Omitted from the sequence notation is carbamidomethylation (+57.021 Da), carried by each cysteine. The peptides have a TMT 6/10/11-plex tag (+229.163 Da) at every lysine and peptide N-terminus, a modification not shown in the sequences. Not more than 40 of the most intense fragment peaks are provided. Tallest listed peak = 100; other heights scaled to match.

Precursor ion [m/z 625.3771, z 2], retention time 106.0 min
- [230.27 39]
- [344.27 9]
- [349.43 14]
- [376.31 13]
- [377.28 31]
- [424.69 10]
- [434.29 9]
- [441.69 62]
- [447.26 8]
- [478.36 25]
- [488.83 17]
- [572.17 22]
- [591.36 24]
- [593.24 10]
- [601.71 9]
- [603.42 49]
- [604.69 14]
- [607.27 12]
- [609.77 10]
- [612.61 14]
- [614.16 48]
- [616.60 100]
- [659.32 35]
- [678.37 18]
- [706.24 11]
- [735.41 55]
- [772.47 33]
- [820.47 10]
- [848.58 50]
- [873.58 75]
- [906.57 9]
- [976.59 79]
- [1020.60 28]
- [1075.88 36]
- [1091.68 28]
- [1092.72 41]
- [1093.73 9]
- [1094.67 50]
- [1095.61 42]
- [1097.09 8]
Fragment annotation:
659.32 y6
772.47 y7
873.58 y8
377.28 b1
478.36 b2
591.36 b3
678.37 b4
735.41 b5
848.58 b6
976.59 b7
616.60 precursor-H2O²⁺
Proposed peptide: FTLSGIQVR (confidence 0.99)
Mods: only the fixed ones; Formula: C54[13C]4H97N14[15N]O15; Monoisotopic mass: 1248.7393 Da; Cleavages seen: 7 of 8; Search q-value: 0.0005; Protein: Adaptor protein complex 1 (AP-1) (PAPYR_3422, A0ABQ8UMI6); Residues: 398-406; Measured neutral mass: 1248.740 Da; Termini: one end was not made by the enzyme; Residues the ladder does not order: V8-R9

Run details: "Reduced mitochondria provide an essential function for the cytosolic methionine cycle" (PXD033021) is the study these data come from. Origin (species): Paratrimastix pyriformis. Sample conditions: material: cells; tmt channels: differential centrifugation subcellular fractions (LOPIT). Peptides were generated by digestion with trypsin. The instrument was Orbitrap Fusion, and the fragmentation method was CID. Fragment masses are of low resolution, good to about 0.5 m/z.